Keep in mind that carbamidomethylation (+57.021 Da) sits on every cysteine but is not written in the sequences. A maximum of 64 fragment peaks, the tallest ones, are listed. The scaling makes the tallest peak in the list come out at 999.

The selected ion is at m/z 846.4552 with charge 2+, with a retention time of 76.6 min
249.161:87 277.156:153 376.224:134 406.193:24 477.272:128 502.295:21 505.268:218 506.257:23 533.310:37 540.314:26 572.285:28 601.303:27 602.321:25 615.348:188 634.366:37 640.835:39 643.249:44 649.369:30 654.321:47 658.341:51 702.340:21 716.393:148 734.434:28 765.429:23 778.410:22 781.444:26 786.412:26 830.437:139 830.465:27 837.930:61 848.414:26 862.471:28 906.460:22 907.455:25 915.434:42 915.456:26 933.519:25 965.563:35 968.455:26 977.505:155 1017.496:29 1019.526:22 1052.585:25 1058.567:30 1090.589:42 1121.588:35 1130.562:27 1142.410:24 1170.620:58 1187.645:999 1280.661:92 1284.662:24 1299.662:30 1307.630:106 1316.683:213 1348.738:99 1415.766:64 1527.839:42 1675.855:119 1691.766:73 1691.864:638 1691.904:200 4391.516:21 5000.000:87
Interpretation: YLVEPLFNTPTLER
Match probability: 0.99
Modifications: none
Chemical formula: C79H122N18O23
Theoretical neutral mass: 1690.8930 Da
Bonds covered: 8 of 13
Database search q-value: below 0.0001
Precursor neutral mass: 1690.896 Da
Residues whose order the peaks leave open: Y1-L2, P10-R14
Ion assignments: 1187.645 -> y10, 505.268 -> b4, 1316.683 -> y11, 1691.904 -> parent, 615.348 -> y5, 977.505 -> y8, 277.156 -> b2, 716.393 -> y6, 830.437 -> y7, 376.224 -> b3, 477.272 -> a4, 249.161 -> a2, 1415.766 -> y12, 1170.620 -> y10-NH3, 1090.589 -> y9, 1299.662 -> y11-NH3, 862.471 -> b7, 602.321 -> b5

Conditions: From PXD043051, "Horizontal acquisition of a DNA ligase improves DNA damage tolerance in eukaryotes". Taxon: Adineta vaga. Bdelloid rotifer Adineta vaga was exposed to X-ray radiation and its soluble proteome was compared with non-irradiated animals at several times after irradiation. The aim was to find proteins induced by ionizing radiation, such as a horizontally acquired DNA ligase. Recorded for this sample: material: whole animal soluble protein extract. The proteins were cleaved with trypsin. Instrument | timsTOF Pro.